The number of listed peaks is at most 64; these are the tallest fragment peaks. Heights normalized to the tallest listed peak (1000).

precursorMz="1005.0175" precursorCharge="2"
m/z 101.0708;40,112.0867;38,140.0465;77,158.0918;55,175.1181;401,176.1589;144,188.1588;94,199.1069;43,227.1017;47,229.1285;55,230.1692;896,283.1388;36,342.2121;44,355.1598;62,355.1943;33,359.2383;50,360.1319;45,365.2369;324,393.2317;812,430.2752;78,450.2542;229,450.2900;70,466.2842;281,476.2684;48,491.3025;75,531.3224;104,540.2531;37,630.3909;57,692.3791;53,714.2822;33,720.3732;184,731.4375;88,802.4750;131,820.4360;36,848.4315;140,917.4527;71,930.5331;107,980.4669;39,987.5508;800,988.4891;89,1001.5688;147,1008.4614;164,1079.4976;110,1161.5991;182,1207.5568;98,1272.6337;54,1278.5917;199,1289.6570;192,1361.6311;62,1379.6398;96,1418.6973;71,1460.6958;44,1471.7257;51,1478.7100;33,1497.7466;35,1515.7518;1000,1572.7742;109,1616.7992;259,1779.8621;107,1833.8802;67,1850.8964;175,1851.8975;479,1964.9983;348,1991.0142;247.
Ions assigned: immonium Q at 101.07; immonium R-NH3 at 112.09; y1-NH3 at 158.09; y1 at 175.12; int(TP) at 199.11; int(PE) at 227.10; y2-NH3 at 229.13; cleaved tag at 230.17; y3-NH3 at 342.21; int(PEQ) at 355.16; y3 at 359.24; int(QC(+57.02)A) at 360.13; a1 at 365.24; b1 at 393.23; y4 at 430.28; a2 at 466.28; b2-H2O at 476.27; y5 at 531.32; y6 at 630.39; a4 at 692.38; int(PEQC(+57.02)AQ) at 714.28; b4 at 720.37; y7 at 731.44; y8 at 802.48; a5 at 820.44; b5 at 848.43; y9 at 930.53; a6 at 980.47; y10 at 1001.57; b6 at 1008.46; b7 at 1079.50; y11 at 1161.60; b8 at 1207.56; y12-NH3 at 1272.63; b9 at 1278.59; y12 at 1289.66; b10-H2O at 1361.63; b10 at 1379.64; y13 at 1418.70; b11-H2O at 1460.70; b11 at 1478.71; y14-H2O at 1497.75; y14 at 1515.75; y15 at 1616.80
Possible sequences:
* (+229.16)-YTPEQC(+57.02)AQATVTALAR (near certain, 99%)
Elemental formula: C83[13C]4H142N23[15N]O28S
Precursor mass error: -2.3 ppm
Bond coverage: 14 of 15
Taxon: Nematostella vectensis
Precursor neutral mass: 2008.020 Da
Order not fixed by the main ion series: L14-A15

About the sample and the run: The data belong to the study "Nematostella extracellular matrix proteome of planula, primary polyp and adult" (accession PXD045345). Sampled organism(s): Nematostella vectensis. Recorded for this sample: material: decellularized mesoglea (extracellular matrix). Enzyme: trypsin. Instrument used: Q Exactive.